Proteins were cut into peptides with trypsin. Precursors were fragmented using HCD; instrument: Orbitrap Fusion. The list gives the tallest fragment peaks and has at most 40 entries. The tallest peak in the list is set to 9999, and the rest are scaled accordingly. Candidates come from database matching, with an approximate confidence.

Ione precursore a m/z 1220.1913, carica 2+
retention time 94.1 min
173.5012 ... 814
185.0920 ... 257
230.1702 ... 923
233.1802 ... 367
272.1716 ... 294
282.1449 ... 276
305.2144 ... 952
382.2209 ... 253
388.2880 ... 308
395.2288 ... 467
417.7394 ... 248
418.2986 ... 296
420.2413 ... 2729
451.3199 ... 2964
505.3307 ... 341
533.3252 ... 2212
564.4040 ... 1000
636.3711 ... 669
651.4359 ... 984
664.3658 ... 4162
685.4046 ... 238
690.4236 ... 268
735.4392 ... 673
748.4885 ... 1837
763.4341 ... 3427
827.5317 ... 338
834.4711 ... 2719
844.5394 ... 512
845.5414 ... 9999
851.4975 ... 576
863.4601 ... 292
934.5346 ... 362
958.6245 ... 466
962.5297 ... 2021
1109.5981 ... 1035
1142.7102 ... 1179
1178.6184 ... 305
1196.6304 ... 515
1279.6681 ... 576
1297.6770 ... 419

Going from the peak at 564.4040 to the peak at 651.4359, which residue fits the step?
The residue mass of serine (S) is 87.0320, which matches the gap of 87.0319.

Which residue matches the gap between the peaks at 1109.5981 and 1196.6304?
Taking the difference yields 87.0323, in agreement with serine (S), residue mass 87.0320.

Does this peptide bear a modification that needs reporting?
Yes, the peptide bears a TMTpro tag on the N-terminus and a TMTpro tag on K17.

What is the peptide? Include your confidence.
(+304.21)-DLMVAQFSTPSLPPSLK(+304.21)
Match probability: 99%
Lower-ranked matches: none close

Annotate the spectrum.
185.0920 is int PS, 282.1449 is int PPS, 305.2144 is intact tag, 395.2288 is int PSLP, 420.2413 is b1, 451.3199 is y1, 505.3307 is a2, 533.3252 is b2, 564.4040 is y2, 636.3711 is a3, 651.4359 is y3, 664.3658 is b3, 735.4392 is a4, 748.4885 is y4, 763.4341 is b4, 827.5317 is y5-18, 834.4711 is b5, 845.5414 is y5, 934.5346 is a6, 958.6245 is y6, 962.5297 is b6, 1109.5981 is b7, 1142.7102 is y8, 1178.6184 is b8-18, 1196.6304 is b8, 1279.6681 is b9-18, 1297.6770 is b9

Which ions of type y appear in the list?
y1, y2, y3, y4, y5, y6 and y8.

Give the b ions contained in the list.
b1, b2, b3, b4, b5, b6, b7, b8 and b9.

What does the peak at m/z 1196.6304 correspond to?
The peak at m/z 1196.6304 belongs to b8, i.e. the first 8 residues (DLMVAQFS), charge 1+.